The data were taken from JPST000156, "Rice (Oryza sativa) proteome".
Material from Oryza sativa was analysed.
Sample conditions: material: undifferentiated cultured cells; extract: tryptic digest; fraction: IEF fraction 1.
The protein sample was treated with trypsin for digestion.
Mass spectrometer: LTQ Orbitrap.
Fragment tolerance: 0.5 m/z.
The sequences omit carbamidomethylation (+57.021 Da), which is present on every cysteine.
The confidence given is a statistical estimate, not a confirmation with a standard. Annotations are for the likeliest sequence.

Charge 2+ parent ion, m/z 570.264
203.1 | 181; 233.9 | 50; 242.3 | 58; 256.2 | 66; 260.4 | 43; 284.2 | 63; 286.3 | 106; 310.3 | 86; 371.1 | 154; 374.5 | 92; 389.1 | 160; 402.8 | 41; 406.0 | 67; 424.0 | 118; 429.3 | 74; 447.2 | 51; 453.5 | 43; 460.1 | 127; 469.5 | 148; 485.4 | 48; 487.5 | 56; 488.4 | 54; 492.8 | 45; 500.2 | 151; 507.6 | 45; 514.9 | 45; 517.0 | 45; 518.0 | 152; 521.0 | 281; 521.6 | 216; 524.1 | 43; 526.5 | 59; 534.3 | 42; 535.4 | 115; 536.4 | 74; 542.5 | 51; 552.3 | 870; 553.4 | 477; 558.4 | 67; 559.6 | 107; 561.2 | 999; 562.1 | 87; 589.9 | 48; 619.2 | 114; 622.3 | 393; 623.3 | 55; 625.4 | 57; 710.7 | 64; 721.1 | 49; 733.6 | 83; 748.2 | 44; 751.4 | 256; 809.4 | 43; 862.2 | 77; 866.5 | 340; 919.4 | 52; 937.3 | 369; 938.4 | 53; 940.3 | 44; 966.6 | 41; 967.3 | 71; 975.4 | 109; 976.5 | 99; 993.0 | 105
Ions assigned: 260.4 y(2); 622.3 y(5); 751.4 y(6); 866.5 y(7); 937.3 y(8); 469.5 y(8)^2; 203.1 b(2); 389.1 b(4); 518.0 b(5); 619.2 b(6); 919.4 y(8)-18; 371.1 b(4)-18; 500.2 b(5)-18; 748.2 b(7)-18; 862.2 b(8)-18; 975.4 b(9)-18; 561.2 prec-18^2; 623.3 y(5) M+1; 938.4 y(8) M+1
Possible peptides: {"SDADETFNIK": 0.99}
Mods: none
Monoisotopic mass: 1138.5142 Da
Observed mass: 1138.513 Da